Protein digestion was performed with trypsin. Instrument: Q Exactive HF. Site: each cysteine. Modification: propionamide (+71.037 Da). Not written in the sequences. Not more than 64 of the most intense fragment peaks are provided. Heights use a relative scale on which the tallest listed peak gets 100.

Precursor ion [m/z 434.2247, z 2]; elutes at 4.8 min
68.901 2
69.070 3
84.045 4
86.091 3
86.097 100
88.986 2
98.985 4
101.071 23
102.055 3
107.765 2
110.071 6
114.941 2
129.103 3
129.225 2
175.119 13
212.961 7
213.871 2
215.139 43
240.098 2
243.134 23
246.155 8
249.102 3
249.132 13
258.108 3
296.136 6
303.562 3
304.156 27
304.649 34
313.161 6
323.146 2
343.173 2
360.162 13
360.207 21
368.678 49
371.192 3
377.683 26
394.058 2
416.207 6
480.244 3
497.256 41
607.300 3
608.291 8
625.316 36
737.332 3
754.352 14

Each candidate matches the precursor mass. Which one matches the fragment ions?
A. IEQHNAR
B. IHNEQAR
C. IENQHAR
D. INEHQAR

Answer: A, IEQHNAR. Matched fragment ions of the b and y series: 10 for A, 4 for B, 7 for C and 4 for D.

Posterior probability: 98%
Fragment matches: y1 175.119, y2 246.155, y4 497.256, y4++ 249.132, y5 625.316, y5++ 313.161, y6 754.352, y6++ 377.683, b2 243.134, b3 371.192, y3-NH3 343.173, y5-NH3 608.291, y5-NH3++ 304.649, y6-NH3 737.332, y6-H2O++ 368.678, a2 215.139, EQ-H2O internal 240.098, EQ internal 258.108, HNA internal 323.146, imm. E-H2O 84.045, imm. L/I 86.097, imm. Q 101.071, imm. E 102.055, imm. H 110.071